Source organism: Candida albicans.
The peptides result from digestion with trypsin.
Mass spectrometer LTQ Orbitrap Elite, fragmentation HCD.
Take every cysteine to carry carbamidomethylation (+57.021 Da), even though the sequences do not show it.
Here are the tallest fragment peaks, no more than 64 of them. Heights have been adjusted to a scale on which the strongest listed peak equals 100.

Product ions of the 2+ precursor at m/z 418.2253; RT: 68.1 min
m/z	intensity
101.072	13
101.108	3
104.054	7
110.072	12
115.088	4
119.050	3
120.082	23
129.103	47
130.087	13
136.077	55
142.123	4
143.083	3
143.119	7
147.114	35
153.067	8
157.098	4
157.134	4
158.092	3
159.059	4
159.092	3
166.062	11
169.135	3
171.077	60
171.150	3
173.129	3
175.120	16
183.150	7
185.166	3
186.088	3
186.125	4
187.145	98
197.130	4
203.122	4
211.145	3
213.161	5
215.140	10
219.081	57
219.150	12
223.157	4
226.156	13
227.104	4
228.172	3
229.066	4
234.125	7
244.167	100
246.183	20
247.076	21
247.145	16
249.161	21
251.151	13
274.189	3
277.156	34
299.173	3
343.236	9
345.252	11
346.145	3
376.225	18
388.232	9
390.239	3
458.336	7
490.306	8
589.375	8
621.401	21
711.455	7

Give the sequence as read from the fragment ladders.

The precursor m/z of 418.2253 at charge 2+ translates to a neutral mass of 834.436 Da.

In the y series, reading runs from the C-terminus and begins at water plus a proton (19.018):
y1 147.114: +128.096 = K
y2 244.167: +97.053 = P
y3 343.236: +99.069 = V
y4 490.306: +147.070 = F
y5 589.375: +99.069 = V
Mass difference, last y ion to MH+: 246.07 = perhaps D + M (order unknown)

Starting from a proton (1.007), the b series reads from the N-terminus:
b2 247.076: +246.069 = perhaps D + M (order unknown)
b3 346.145: +99.069 = V

Combined: {246.069}VFVPK. These steps give only the mass of each gap.

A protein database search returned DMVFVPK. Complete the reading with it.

246.069: DM, 246.067 by calculation
Calculated mass 834.431 Da; observed 834.436 Da.

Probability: 0.99
Annotated peaks:
101.108 → K immonium
104.054 → M immonium
120.082 → F immonium
129.103 → y1-H2O
130.087 → y1-NH3
147.114 → y1
219.081 → a2
226.156 → y2-H2O
229.066 → b2-H2O
244.167 → y2
247.076 → b2
343.236 → y3
346.145 → b3
490.306 → y4
589.375 → y5